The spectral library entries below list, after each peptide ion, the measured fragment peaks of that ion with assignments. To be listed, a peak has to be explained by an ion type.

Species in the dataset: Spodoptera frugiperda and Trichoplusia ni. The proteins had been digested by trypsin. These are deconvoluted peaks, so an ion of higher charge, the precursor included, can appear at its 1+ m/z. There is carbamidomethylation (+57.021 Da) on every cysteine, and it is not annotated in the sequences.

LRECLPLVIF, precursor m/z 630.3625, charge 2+
mz 120.081, intensity 40, assignment F immonium; mz 166.086, intensity 19, assignment y1; mz 183.149, intensity 12, assignment int. LP-CO; mz 185.165, intensity 12, assignment int. LV-CO; mz 211.144, intensity 10, assignment int. LP;
mz 213.160, intensity 6, assignment int. LV; mz 253.165, intensity 2, assignment b2-NH3; mz 279.170, intensity 30, assignment y2; mz 310.211, intensity 6, assignment int. PLV; mz 531.272, intensity 2, assignment a4;
mz 559.266, intensity 6, assignment b4; mz 644.356, intensity 17, assignment a5; mz 672.349, intensity 37, assignment b5; mz 741.407, intensity 15, assignment a6; mz 769.403, intensity 40, assignment b6;
mz 854.491, intensity 31, assignment a7; mz 882.486, intensity 87, assignment b7; mz 953.559, intensity 100, assignment a8; mz 981.554, intensity 84, assignment b8; mz 1066.648, intensity 9, assignment a9;
mz 1094.644, intensity 2, assignment b9
Match confidence: very strong, 99%

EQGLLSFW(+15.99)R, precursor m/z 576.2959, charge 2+
mz 112.087, intensity 4, assignment R-NH3 immonium; mz 120.081, intensity 20, assignment F immonium; mz 143.118, intensity 22, assignment int. GL-CO; mz 157.108, intensity 6, assignment y1-H2O; mz 158.092, intensity 9, assignment y1-NH3;
mz 171.113, intensity 5, assignment int. GL; mz 175.119, intensity 45, assignment y1; mz 186.088, intensity 4, assignment int. QG; mz 201.123, intensity 6, assignment int. LS; mz 207.113, intensity 5, assignment int. SF-CO;
mz 235.107, intensity 4, assignment int. SF; mz 240.098, intensity 56, assignment b2-H2O; mz 241.081, intensity 7, assignment b2-NH3; mz 258.108, intensity 11, assignment b2; mz 284.197, intensity 3, assignment int. GLL;
mz 297.119, intensity 100, assignment b3-H2O; mz 315.130, intensity 8, assignment b3; mz 350.150, intensity 6, assignment int. FW(+15.99); mz 359.182, intensity 78, assignment y2-H2O; mz 377.196, intensity 10, assignment y2;
mz 410.204, intensity 18, assignment b4-H2O; mz 506.252, intensity 5, assignment y3-H2O; mz 507.236, intensity 7, assignment y3-NH3; mz 524.262, intensity 15, assignment y3; mz 593.285, intensity 5, assignment y4-H2O;
mz 594.269, intensity 6, assignment y4-NH3; mz 611.293, intensity 75, assignment y4; mz 706.362, intensity 12, assignment y5-H2O; mz 724.377, intensity 74, assignment y5; mz 837.460, intensity 10, assignment y6;
mz 876.475, intensity 4, assignment y7-H2O; mz 877.463, intensity 5, assignment y7-NH3; mz 894.482, intensity 75, assignment y7; mz 1004.531, intensity 5, assignment y8-H2O; mz 1005.514, intensity 5, assignment y8-NH3
Match confidence: strong, 90%

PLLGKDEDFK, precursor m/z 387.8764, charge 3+
mz 120.081, intensity 36, assignment F immonium; mz 129.102, intensity 100, assignment y1-H2O; mz 130.086, intensity 31, assignment y1-NH3; mz 143.118, intensity 5, assignment int. LG-CO; mz 147.113, intensity 43, assignment y1;
mz 171.113, intensity 4, assignment int. LG; mz 183.149, intensity 80, assignment a2; mz 186.124, intensity 25, assignment int. GK; mz 199.180, intensity 26, assignment int. LL-CO; mz 211.144, intensity 25, assignment b2;
mz 217.081, intensity 4, assignment int. DE-CO; mz 227.175, intensity 5, assignment int. LL; mz 245.077, intensity 7, assignment int. DE; mz 276.170, intensity 6, assignment y2-H2O; mz 277.152, intensity 3, assignment y2-NH3;
mz 294.181, intensity 63, assignment y2; mz 299.207, intensity 3, assignment int. LGK; mz 301.150, intensity 6, assignment int. GKD; mz 324.227, intensity 3, assignment b3; mz 360.103, intensity 15, assignment int. DED;
mz 381.251, intensity 2, assignment b4; mz 409.207, intensity 8, assignment y3; mz 414.235, intensity 7, assignment int. LGKD; mz 430.191, intensity 4, assignment int. GKDE; mz 488.199, intensity 6, assignment int. KDED;
mz 520.239, intensity 5, assignment y4-H2O; mz 538.250, intensity 7, assignment y4; mz 635.265, intensity 2, assignment y5-H2O; mz 653.276, intensity 19, assignment y5; mz 781.373, intensity 8, assignment y6;
mz 820.387, intensity 3, assignment y7-H2O; mz 838.393, intensity 41, assignment y7; mz 951.476, intensity 11, assignment y8
Match confidence: very strong, 99%

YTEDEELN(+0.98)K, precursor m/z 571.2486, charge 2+
mz 129.102, intensity 67, assignment y1-H2O; mz 130.086, intensity 37, assignment y1-NH3; mz 136.076, intensity 100, assignment Y immonium; mz 147.113, intensity 52, assignment y1; mz 237.123, intensity 21, assignment a2;
mz 247.107, intensity 6, assignment b2-H2O; mz 262.139, intensity 38, assignment y2; mz 374.119, intensity 7, assignment int. EDE; mz 375.224, intensity 9, assignment y3; mz 504.268, intensity 5, assignment y4;
mz 748.334, intensity 6, assignment y6; mz 877.372, intensity 8, assignment y7; mz 978.425, intensity 8, assignment y8
Match confidence: very strong, 99%